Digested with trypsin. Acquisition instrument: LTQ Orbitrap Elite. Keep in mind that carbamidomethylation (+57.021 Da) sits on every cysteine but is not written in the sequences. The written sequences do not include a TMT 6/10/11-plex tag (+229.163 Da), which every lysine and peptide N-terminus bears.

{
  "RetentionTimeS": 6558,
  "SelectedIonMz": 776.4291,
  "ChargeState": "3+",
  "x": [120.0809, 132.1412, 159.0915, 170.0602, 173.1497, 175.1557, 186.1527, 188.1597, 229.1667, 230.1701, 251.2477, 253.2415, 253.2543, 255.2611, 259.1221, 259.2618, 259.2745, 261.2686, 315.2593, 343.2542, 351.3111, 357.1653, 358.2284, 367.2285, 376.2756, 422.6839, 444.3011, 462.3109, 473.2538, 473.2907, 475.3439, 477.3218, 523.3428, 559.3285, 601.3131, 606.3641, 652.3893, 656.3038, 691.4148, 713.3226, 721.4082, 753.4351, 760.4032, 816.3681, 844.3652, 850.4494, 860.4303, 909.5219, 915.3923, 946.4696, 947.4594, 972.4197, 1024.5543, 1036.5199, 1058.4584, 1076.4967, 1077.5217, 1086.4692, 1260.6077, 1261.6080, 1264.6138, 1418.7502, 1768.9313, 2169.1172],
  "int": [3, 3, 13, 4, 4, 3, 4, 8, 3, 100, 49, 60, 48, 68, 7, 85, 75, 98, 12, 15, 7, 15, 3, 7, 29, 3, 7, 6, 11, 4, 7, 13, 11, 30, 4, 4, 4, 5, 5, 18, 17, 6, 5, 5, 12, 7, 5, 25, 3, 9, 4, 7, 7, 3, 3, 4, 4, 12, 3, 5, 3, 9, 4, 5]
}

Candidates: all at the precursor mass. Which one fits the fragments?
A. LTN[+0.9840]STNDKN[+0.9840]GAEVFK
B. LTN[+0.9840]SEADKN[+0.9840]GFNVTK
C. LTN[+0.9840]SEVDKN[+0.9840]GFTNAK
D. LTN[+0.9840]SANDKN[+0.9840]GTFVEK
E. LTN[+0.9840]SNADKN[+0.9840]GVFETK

E
Count the b and y ions that match: 6 for A, 6 for B, 5 for C, 10 for D and 14 for E.

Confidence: secure, 98%
Interpreted peaks:
230.1701	tag ion
559.3285	b3
376.2756	y1
909.5219	y6
343.2542	b1
477.3218	y2
315.2593	a1
946.4696	b7
1418.7502	b9
1024.5543	y7
444.3011	b2
753.4351	y4
691.4148	y8++
760.4032	b5
606.3641	y3
1768.9313	y12
120.0809	imm F